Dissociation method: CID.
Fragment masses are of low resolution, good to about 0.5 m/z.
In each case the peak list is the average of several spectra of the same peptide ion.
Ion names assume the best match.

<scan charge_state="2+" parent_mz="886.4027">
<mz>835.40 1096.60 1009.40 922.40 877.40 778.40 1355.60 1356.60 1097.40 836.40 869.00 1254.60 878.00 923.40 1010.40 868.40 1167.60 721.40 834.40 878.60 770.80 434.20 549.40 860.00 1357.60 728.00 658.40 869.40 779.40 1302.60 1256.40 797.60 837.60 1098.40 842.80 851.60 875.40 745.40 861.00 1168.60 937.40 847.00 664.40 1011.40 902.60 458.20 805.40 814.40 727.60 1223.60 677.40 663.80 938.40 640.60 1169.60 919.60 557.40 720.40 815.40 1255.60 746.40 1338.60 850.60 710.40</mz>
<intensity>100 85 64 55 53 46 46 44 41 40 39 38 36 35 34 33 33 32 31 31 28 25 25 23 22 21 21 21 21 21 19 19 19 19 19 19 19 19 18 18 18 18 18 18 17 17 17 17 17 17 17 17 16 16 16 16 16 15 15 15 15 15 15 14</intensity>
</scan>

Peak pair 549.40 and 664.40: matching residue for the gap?
The gap comes to 115.00. The residue that fits is aspartate (D), residue mass 115.03.

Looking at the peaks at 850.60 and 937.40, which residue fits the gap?
Spacing 86.80 -> serine (S), residue mass 87.03.

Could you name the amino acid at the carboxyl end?
K = lysine.

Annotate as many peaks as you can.
y4 434.20, y5 +D 549.40, y6 +D 664.40, y7 +G 721.40, y8 +G 778.40, y9 +G 835.40, y10 +S 922.40, y11 +S 1009.40, y12 +S 1096.60, y13 +A 1167.60, y14 +S 1254.60, y15 +T 1355.60, y16²⁺ +V 728.00, b9 850.60, b10 +S 937.40, b14 1223.60, b7-H2O 658.40, b8-H2O 745.40, b10-H2O 919.60, b15 or y15-NH3 1338.60, parent-H2O²⁺ 877.40, y8 isotope 779.40, y9 isotope 836.40, y10 isotope 923.40, y11 isotope 1010.40, y12 isotope 1097.40, y13 isotope 1168.60, y14 isotope 1255.60, y15 isotope 1356.60

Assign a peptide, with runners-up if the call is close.
#1 FGIVTSASSSGGGDDSEAK (0.99)